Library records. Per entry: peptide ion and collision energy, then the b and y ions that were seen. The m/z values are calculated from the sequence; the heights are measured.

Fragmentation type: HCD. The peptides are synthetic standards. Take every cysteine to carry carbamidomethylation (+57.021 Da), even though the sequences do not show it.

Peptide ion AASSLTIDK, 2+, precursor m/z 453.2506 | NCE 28
143.081 = 400 = b2
147.113 = 60 = y1
230.114 = 50 = b3
262.140 = 130 = y2
295.181 = 10 = y5++
375.224 = 100 = y3
382.213 = 30 = y7++
476.271 = 230 = y4
589.356 = 190 = y5
676.388 = 250 = y6
763.420 = 999 = y7
834.457 = 140 = y8

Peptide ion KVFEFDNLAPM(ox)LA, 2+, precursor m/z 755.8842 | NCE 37
203.139 = 230 = y2
228.171 = 40 = b2
350.174 = 260 = y3
375.239 = 60 = b3
440.714 = 40 = b7++
447.227 = 999 = y4
497.256 = 70 = b8++
504.282 = 90 = b4
518.264 = 70 = y5
651.350 = 80 = b5
766.377 = 190 = b6
880.420 = 380 = b7
993.504 = 210 = b8
1064.541 = 370 = b9
1308.629 = 30 = b11

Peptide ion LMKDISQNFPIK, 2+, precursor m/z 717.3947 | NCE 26
147.113 = 91 = y1
245.132 = 91 = b2
357.250 = 272 = y3
488.254 = 227 = b4
504.318 = 45 = y4
595.332 = 999 = y10++
601.338 = 182 = b5
618.361 = 45 = y5
660.853 = 318 = y11++
746.420 = 45 = y6
833.452 = 454 = y7
946.536 = 227 = y8
1061.563 = 500 = y9
1077.540 = 136 = b9
1189.658 = 227 = y10

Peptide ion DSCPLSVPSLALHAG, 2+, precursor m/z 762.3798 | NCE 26
284.135 = 80 = y3
363.097 = 150 = b3
460.150 = 60 = b4
468.257 = 50 = y5
573.234 = 60 = b5
581.341 = 410 = y6
660.266 = 50 = b6
661.350 = 160 = y13++
668.373 = 20 = y7
724.864 = 20 = b14++
759.334 = 80 = b7
765.425 = 999 = y8
864.494 = 170 = y9
951.526 = 240 = y10
1064.610 = 40 = y11
1161.663 = 410 = y12

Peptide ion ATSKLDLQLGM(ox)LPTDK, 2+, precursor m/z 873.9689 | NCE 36
147.113 = 80 = y1
173.092 = 60 = b2
262.140 = 200 = y2
363.187 = 120 = y3
388.219 = 50 = b4
460.240 = 999 = y4
501.303 = 200 = b5
573.324 = 190 = y5
616.330 = 150 = b6
720.360 = 30 = y6
729.414 = 90 = b7
777.381 = 170 = y7
857.473 = 60 = b8
890.465 = 140 = y8
970.557 = 20 = b9
1018.524 = 50 = y9
1027.578 = 10 = b10
1131.608 = 50 = y10
1174.614 = 10 = b11
1246.635 = 80 = y11
1359.719 = 50 = y12

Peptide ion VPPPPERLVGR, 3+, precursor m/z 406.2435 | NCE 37
175.119 = 100 = y1
197.128 = 100 = b2
232.140 = 30 = y2
300.701 = 50 = y5++
331.209 = 30 = y3
365.222 = 10 = y6++
413.748 = 260 = y7++
444.293 = 60 = y4
462.275 = 999 = y8++
510.801 = 759 = y9++
559.327 = 30 = y10++
600.394 = 20 = y5
826.489 = 70 = y7
923.542 = 60 = y8

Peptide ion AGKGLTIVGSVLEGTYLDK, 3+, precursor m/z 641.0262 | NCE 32
147.113 = 120 = y1
257.161 = 20 = b3
262.140 = 220 = y2
321.203 = 20 = b7++
370.737 = 100 = b8++
375.224 = 200 = y3
399.248 = 60 = b9++
427.266 = 140 = b5
442.764 = 40 = b10++
492.298 = 20 = b11++
519.279 = 20 = y9++
528.314 = 230 = b6
538.287 = 210 = y4
639.335 = 120 = y5
641.398 = 999 = b7
641.872 = 140 = b14++
696.356 = 919 = y6
740.466 = 190 = b8
797.488 = 120 = b9
825.399 = 889 = y7
884.520 = 280 = b10
938.483 = 949 = y8
983.588 = 190 = b11
1037.551 = 90 = y9
1096.672 = 20 = b12
1124.583 = 50 = y10
1181.605 = 210 = y11
1280.673 = 10 = y12

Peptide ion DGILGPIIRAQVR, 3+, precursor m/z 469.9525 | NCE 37
173.056 = 40 = b2
175.119 = 190 = y1
274.187 = 10 = y2
286.140 = 90 = b3
371.738 = 20 = y6++
428.280 = 10 = y7++
468.287 = 80 = b9++
473.283 = 50 = y4
476.806 = 120 = y8++
505.317 = 659 = y9++
561.859 = 999 = y10++
618.401 = 40 = y11++
646.912 = 10 = y12++

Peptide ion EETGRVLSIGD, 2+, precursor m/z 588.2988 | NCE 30
134.045 = 360 = y1
191.066 = 999 = y2
259.092 = 160 = b2
287.135 = 30 = b5++
304.150 = 230 = y3
391.182 = 90 = y4
436.727 = 90 = b8++
573.263 = 60 = b5
672.331 = 50 = b6
785.415 = 330 = b7
816.457 = 240 = y8
872.447 = 559 = b8
917.505 = 450 = y9
985.531 = 310 = b9
1042.553 = 50 = b10

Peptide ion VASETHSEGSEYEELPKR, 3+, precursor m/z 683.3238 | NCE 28
171.113 = 333 = b2
175.119 = 95 = y1
257.179 = 95 = y4++
258.145 = 48 = b3
321.700 = 95 = y5++
386.222 = 95 = y6++
400.267 = 571 = y3
467.753 = 285 = y7++
513.351 = 285 = y4
532.275 = 48 = y8++
557.736 = 143 = b11++
604.301 = 95 = y10++
639.268 = 48 = b12++
642.393 = 428 = y5
668.823 = 48 = y11++
703.789 = 95 = b13++
712.326 = 238 = b7
768.310 = 95 = b14++
771.436 = 380 = y6
780.868 = 333 = y13++
831.392 = 285 = y14++
841.369 = 48 = b8
895.913 = 95 = y15++
934.499 = 238 = y7
939.429 = 999 = y16++
974.948 = 523 = y17++
985.422 = 95 = b10
1114.465 = 333 = b11
1277.528 = 95 = b12

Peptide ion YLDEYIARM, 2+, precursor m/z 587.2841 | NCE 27
150.058 = 20 = y1
277.155 = 180 = b2
306.159 = 30 = y2
377.197 = 90 = y3
392.182 = 90 = b3
490.281 = 140 = y4
512.759 = 20 = b8++
521.224 = 50 = b4
653.344 = 190 = y5
684.288 = 20 = b5
782.387 = 160 = y6
897.413 = 999 = y7
1010.498 = 130 = y8